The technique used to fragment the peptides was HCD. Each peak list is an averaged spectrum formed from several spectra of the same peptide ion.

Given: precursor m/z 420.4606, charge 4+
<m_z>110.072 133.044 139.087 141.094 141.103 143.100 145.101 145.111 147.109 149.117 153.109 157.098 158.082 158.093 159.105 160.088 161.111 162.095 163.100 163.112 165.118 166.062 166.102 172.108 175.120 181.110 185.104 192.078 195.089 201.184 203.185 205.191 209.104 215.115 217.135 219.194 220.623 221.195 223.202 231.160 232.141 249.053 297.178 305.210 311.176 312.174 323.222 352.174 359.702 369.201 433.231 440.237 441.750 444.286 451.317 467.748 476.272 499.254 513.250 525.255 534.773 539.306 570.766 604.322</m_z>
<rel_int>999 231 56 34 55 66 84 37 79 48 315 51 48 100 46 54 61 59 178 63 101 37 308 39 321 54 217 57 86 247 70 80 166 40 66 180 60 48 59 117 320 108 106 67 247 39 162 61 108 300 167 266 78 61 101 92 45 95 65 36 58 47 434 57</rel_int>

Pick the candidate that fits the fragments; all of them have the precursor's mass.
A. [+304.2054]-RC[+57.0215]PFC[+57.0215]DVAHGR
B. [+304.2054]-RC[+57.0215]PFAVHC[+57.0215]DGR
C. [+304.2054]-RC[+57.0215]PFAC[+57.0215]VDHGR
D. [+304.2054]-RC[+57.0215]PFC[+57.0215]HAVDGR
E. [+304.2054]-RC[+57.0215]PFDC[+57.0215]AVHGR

A fits best.

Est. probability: 99%
Peak assignments:
  110.07 immonium H
  133.04 immonium C(cam)
  158.09 y1-NH3
  175.12 y1
  181.11 int. AH-CO
  185.10 y3^2+
  195.09 int. HG
  209.10 int. AH
  215.12 y2-NH3
  220.62 y4^2+
  231.16 b1^2+
  232.14 y2
  305.21 cleaved tag
  311.18 b2^2+
  352.17 y3-NH3
  359.70 b3^2+
  369.20 y3
  433.23 b4^2+
  440.24 y4
  513.25 b5^2+
  539.31 y5
  570.77 b6^2+
  604.32 b2-NH3